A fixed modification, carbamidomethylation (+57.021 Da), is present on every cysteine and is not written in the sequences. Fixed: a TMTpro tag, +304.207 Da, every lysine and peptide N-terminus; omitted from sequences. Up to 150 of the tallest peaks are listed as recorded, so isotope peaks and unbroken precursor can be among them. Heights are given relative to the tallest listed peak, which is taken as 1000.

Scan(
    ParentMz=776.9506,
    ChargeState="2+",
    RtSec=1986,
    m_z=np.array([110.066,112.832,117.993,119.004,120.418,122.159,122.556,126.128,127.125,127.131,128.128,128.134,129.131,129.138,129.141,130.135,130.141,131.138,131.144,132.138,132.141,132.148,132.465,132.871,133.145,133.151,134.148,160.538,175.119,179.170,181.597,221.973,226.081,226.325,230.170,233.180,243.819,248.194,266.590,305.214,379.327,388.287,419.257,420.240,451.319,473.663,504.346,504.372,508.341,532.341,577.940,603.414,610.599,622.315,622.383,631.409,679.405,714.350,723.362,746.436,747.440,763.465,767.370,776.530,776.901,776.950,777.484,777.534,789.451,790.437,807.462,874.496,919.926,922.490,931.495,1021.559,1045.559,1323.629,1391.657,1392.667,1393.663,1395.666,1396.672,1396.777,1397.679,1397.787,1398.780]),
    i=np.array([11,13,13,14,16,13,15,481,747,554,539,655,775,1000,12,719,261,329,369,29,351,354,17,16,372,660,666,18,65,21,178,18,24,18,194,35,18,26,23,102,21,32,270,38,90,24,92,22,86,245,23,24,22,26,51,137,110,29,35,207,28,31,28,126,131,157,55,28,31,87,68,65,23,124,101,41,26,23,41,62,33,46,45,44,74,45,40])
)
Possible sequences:
1. NLVDQGNGK - 0.99
Mods: only the fixed ones
Precursor error: +0.0 ppm
Explained intensity: 84%
Cleavages seen: 8 of 8
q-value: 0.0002
From protein: Cysteine dioxygenase type 1 (Cdo1, P60334)
Taxon: Mus musculus
Order taken from the database: none
Explained peaks: 451.319 -> y(1), 508.341 -> y(2), 622.383 -> y(3), 679.405 -> y(4), 807.462 -> y(5), 922.490 -> y(6), 1021.559 -> y(7), 419.257 -> b(1), 532.341 -> b(2), 631.409 -> b(3), 746.436 -> b(4), 874.496 -> b(5), 1045.559 -> b(7), 790.437 -> y(5)-NH3, 504.346 -> a(2), 603.414 -> a(3), 776.950 -> precursor++, 305.214 -> intact tag, 126.128 -> tag reporter, 127.125 -> tag reporter, 127.131 -> tag reporter, 128.128 -> tag reporter, 128.134 -> tag reporter, 129.131 -> tag reporter, 129.138 -> tag reporter, 129.141 -> tag reporter, 130.135 -> tag reporter, 130.141 -> tag reporter, 131.138 -> tag reporter, 131.144 -> tag reporter, 132.138 -> tag reporter, 132.141 -> tag reporter, 132.148 -> tag reporter, 133.145 -> tag reporter, 133.151 -> tag reporter, 134.148 -> tag reporter, 747.440 -> b(4) M+1

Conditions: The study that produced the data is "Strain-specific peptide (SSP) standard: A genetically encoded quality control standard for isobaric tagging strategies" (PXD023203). Species of origin: Mus musculus. Conditions of this sample: material: liver; mixed channels: liver from 8 mouse strains (129S1/SvImJ, A/J, C57BL/6J, CAST/EiJ, NOD/ShiLtJ, NZO/HlLtJ, PWK/PhJ, WSB/EiJ). Protease for the digest: trypsin. These are HCD spectra acquired on Orbitrap Eclipse.